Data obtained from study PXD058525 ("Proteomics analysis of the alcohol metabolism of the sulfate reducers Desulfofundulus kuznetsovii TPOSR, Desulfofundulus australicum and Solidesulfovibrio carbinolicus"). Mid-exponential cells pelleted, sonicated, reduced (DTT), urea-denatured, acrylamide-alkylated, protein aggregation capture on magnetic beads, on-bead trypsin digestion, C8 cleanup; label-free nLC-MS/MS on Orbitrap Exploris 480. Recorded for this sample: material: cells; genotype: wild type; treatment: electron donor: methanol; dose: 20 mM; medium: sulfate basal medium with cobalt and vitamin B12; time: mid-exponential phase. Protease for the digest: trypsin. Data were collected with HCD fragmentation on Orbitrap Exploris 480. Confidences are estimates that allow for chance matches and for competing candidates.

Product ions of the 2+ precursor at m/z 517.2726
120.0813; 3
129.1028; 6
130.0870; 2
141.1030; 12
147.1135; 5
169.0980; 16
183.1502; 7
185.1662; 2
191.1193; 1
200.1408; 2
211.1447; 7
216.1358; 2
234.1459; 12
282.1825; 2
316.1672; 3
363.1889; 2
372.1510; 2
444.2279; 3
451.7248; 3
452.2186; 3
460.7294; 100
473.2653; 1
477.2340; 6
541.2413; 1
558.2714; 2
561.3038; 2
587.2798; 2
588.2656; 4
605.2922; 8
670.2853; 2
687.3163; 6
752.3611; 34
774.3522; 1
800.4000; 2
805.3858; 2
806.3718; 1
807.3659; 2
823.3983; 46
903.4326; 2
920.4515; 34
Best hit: IPAFQNESK (99%)
Elemental formula: C46H72N12O15 | Calculated monoisotopic mass: 1032.5240 Da | Precursor error: +6.4 ppm | Protein match: Periplasmic chaperone PpiD (C3Y92_03140, A0A4P6HMG5) | Protein positions: 119-127 | Observed mass: 1032.531 Da
Peak annotations:
120.0813; 3 Imm-F
129.1028; 6 y1-18
130.0870; 2 y1-17
141.1030; 12 PA-28 internal
147.1135; 5 y1
169.0980; 16 PA internal
183.1502; 7 a2
185.1662; 2 n/a
191.1193; 1 n/a
200.1408; 2 n/a
211.1447; 7 b2
216.1358; 2 y2-18
234.1459; 12 y2
282.1825; 2 b3
316.1672; 3 PAF internal
363.1889; 2 y3
372.1510; 2 QNE internal
444.2279; 3 PAFQ internal
451.7248; 3 y8-18^2+
452.2186; 3 y8-17^2+
460.7294; 100 y8^2+
473.2653; 1 n/a
477.2340; 6 y4
541.2413; 1 n/a
558.2714; 2 PAFQN internal
561.3038; 2 n/a
587.2798; 2 y5-18
588.2656; 4 y5-17
605.2922; 8 y5
670.2853; 2 n/a
687.3163; 6 PAFQNE internal
752.3611; 34 y6
774.3522; 1 n/a
800.4000; 2 b7
805.3858; 2 y7-18
806.3718; 1 y7-17
807.3659; 2 n/a
823.3983; 46 y7
903.4326; 2 y8-17
920.4515; 34 y8